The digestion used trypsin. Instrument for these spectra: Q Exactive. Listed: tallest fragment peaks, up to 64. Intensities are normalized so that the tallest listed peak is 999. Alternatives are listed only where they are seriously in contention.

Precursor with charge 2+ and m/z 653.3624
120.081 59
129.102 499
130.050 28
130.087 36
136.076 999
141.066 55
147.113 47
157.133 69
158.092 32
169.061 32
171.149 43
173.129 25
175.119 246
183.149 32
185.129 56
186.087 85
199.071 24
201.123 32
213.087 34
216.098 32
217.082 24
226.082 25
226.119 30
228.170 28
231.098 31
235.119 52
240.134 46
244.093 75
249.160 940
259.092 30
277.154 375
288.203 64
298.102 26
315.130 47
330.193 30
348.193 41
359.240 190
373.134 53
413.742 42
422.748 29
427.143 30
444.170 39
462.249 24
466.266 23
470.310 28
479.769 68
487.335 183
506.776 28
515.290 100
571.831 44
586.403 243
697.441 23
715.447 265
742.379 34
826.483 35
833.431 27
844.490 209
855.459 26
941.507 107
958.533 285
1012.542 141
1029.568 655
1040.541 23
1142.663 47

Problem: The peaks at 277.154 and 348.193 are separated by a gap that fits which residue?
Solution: Observed 71.039, residue mass 71.037, matched to alanine (A).

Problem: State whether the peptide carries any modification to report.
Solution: No, nothing to report.

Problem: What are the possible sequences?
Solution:
- YLANEEVKAIR (very high, 99%)

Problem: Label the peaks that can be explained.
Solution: {"175.119": "y1", "288.203": "y2", "359.240": "y3", "487.335": "y4", "586.403": "y5", "715.447": "y6", "844.490": "y7", "422.748": "y7++", "958.533": "y8", "479.769": "y8++", "1029.568": "y9", "515.290": "y9++", "1142.663": "y10", "571.831": "y10++", "277.154": "b2", "348.193": "b3", "158.092": "y1-NH3", "470.310": "y4-NH3", "697.441": "y6-H2O", "826.483": "y7-H2O", "413.742": "y7-H2O++", "941.507": "y8-NH3", "1012.542": "y9-NH3", "506.776": "y9-NH3++", "249.160": "a2", "157.133": "LA-CO internal", "185.129": "LA internal", "186.087": "AN internal", "216.098": "NE-CO internal", "226.082": "NE-H2O internal", "228.170": "VK internal", "231.098": "EE-CO internal", "244.093": "NE internal", "259.092": "EE internal", "315.130": "ANE internal", "373.134": "NEE internal", "444.170": "ANEE internal", "136.076": "immonium Y"}

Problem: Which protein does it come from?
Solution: Nephrocystin 3-like N-terminal domain-containing protein (CC77DRAFT_972484, A0A177D8A3, Alternaria alternata), residues 2081 to 2091 (other genes whose proteins hold it: 1).